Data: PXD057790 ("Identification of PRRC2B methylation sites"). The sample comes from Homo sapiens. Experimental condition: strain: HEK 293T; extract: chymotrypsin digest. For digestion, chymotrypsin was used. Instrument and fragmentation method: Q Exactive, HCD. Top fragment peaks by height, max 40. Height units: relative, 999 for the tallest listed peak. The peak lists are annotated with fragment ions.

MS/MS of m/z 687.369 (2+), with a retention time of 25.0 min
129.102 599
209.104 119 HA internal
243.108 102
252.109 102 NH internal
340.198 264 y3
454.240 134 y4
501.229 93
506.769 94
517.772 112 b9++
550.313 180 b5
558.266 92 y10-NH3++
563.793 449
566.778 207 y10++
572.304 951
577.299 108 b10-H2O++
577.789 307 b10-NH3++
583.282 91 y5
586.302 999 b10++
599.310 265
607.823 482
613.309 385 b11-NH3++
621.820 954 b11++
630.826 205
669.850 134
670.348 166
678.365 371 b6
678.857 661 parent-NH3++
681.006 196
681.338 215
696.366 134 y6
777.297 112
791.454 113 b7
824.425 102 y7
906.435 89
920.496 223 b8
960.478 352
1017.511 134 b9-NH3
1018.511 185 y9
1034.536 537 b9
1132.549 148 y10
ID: KLNGHQLENHAL
Chance of being right: 99%
Share of listed intensity explained: 60%
Bonds covered: 9 of 11
Stretches of unproven order: K1-L2, G4-H5